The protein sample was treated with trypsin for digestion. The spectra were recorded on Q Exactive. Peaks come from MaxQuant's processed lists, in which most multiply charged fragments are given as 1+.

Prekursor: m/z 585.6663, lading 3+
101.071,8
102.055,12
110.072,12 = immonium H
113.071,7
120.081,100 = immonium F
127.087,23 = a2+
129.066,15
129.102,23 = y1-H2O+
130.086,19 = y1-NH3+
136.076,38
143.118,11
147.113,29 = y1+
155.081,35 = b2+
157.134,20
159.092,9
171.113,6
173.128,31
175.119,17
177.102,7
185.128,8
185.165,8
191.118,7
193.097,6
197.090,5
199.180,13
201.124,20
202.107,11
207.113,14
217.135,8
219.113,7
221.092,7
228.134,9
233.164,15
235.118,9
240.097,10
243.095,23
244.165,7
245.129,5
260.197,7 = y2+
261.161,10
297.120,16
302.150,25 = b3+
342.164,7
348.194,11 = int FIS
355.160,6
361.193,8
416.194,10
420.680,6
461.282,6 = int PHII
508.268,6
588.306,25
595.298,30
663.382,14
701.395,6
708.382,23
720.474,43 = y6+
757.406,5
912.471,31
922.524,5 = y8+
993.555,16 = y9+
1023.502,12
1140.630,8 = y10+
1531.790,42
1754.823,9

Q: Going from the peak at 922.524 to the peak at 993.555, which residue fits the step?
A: The gap comes to 71.031. The residue that fits is alanine (A), residue mass 71.037.

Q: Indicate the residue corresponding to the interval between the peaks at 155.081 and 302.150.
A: The spacing comes out at 147.069. That corresponds to phenylalanine (F), residue mass 147.068.

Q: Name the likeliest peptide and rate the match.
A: GPFISIFASDPHIIIK
Match probability: 99%
Alternatives: nothing close